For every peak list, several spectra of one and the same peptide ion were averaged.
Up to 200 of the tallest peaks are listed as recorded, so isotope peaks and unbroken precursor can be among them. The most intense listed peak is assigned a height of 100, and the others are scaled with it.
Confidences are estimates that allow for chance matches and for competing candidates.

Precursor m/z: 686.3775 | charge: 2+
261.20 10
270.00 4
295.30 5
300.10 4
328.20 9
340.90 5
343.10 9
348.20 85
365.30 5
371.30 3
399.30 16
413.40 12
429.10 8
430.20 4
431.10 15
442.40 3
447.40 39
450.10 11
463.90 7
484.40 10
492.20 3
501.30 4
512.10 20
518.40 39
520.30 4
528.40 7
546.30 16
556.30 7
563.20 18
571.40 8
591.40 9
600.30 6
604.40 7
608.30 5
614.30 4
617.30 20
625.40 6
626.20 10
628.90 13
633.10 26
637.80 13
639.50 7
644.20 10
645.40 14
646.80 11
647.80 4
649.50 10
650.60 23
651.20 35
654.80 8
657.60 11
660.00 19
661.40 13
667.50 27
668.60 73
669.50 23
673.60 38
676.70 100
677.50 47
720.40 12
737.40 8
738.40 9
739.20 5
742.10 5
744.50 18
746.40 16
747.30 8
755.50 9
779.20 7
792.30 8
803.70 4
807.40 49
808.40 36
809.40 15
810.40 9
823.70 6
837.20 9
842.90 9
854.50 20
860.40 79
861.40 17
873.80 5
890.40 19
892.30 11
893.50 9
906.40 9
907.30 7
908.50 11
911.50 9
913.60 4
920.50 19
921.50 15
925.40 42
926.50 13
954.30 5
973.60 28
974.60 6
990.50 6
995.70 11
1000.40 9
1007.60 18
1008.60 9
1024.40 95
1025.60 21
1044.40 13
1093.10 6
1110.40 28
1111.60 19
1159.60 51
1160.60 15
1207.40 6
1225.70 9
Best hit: LVDAINEVAVSNK
Estimated confidence: 99%
Lower-ranked matches: none close
Calculated monoisotopic mass: 1370.7405 Da
Bonds covered: 11 of 12
Species: Schizosaccharomyces pombe
Interpreted peaks: 261.20 (y2) | 328.20 (b3) | 348.20 (y3) | 371.30 (a4) | 399.30 (b4) | 447.40 (y4) | 484.40 (a5) | 501.30 (y5-NH3) | 518.40 (y5) | 600.30 (y6-NH3) | 608.30 (b6-H2O) | 617.30 (y6) | 626.20 (b6) | 737.40 (b7-H2O) | 738.40 (b7-NH3) | 746.40 (y7) | 747.30 (y7 13C) | 755.50 (b7) | 854.50 (b8) | 860.40 (y8) | 861.40 (y8 13C) | 908.50 (b9-NH3) | 925.40 (b9) | 926.50 (b9 13C) | 973.60 (y9) | 974.60 (y9 13C) | 1007.60 (b10-NH3) | 1008.60 (b10-NH3 13C) | 1024.40 (b10) | 1025.60 (b10 13C) | 1044.40 (y10) | 1159.60 (y11) | 1160.60 (y11 13C) | 1225.70 (b12)

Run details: Organism of origin: Schizosaccharomyces pombe. Ions fragmented via CID. Fragment m/z values are accurate only to about 0.5.